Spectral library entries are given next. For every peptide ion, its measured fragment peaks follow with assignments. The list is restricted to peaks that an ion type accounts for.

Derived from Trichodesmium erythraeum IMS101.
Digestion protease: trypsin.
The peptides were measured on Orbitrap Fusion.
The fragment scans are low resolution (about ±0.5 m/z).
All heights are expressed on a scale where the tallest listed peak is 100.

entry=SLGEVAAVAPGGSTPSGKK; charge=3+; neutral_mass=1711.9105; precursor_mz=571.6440
[147.15, 7] [y1]
[173.03, 47] [a2]
[201.10, 9] [b2]
[258.11, 13] [b3]
[410.19, 12] [y9^2+ or y14^3+]
[458.17, 59] [y10^2+]
[516.31, 27] [y5]
[529.20, 16] [a6]
[614.79, 9] [y14^2+]
[761.34, 17] [y8]
[818.33, 35] [y9]
[915.40, 100] [y10]
[986.48, 15] [y11]
[1085.52, 28] [y12]
[1086.44, 9] [y12 isotope]
//
Estimated confidence: 0.98

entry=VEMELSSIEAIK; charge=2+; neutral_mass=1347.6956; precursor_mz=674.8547
[129.05, 16] [y1-H2O]
[147.04, 12] [y1]
[201.10, 100] [a2]
[229.03, 99] [b2]
[243.08, 20] [y2-NH3]
[260.13, 22] [y2]
[314.15, 13] [y3-NH3]
[331.19, 26] [y3]
[360.09, 9] [b3]
[374.11, 9] [y7^2+]
[442.16, 14] [y4-H2O]
[460.15, 27] [y4]
[489.14, 14] [b4]
[573.21, 27] [y5]
[574.25, 10] [y5 isotope]
[660.22, 23] [y6]
[730.32, 13] [y7-NH3]
[747.32, 78] [y7]
[748.37, 33] [y7 isotope]
[860.36, 67] [y8]
[861.35, 35] [y8 isotope]
[971.48, 8] [y9-H2O]
[989.46, 40] [y9]
[990.40, 17] [y9 isotope]
[1120.54, 34] [y10]
[1249.49, 10] [y11]
//
Estimated confidence: 0.99

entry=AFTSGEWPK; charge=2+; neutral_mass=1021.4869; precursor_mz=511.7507
[147.06, 19] [y1]
[159.06, 20] [Imm-W]
[191.06, 100] [a2]
[219.08, 30] [b2]
[226.11, 18] [y2-H2O]
[244.10, 96] [y2]
[302.12, 4] [b3-H2O]
[320.14, 7] [b3]
[412.15, 5] [y3-H2O]
[413.17, 5] [y3-NH3]
[430.17, 32] [y3]
[431.21, 9] [y3 isotope]
[467.17, 13] [y8-H2O^2+]
[559.24, 5] [y4]
[575.24, 5] [b6-H2O]
[616.20, 36] [y5]
[617.26, 12] [y5 isotope]
[703.27, 55] [y6]
[704.29, 17] [y6 isotope]
[761.29, 10] [b7-H2O]
[762.25, 5] [b7-H2O isotope]
[786.30, 4] [y7-H2O]
[804.28, 72] [y7]
//
Estimated confidence: 0.99

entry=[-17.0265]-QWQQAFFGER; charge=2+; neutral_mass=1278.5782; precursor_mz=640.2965
[157.01, 22] [y1-H2O]
[158.02, 37] [y1-NH3]
[175.04, 51] [y1]
[270.03, 63] [a2]
[280.03, 37] [b2-H2O]
[298.02, 65] [b2]
[344.09, 19] [y3-NH3]
[361.12, 73] [y3]
[398.06, 25] [a3]
[426.06, 90] [b3]
[508.18, 100] [y4]
[509.17, 27] [y4 isotope]
[526.13, 30] [a4]
[554.12, 44] [b4]
[637.16, 17] [y5-H2O]
[655.17, 94] [y5]
[656.22, 44] [y5 isotope]
[726.25, 96] [y6]
[727.22, 44] [y6 isotope]
[854.30, 60] [y7]
[855.24, 42] [y7 isotope]
//
Estimated confidence: 0.99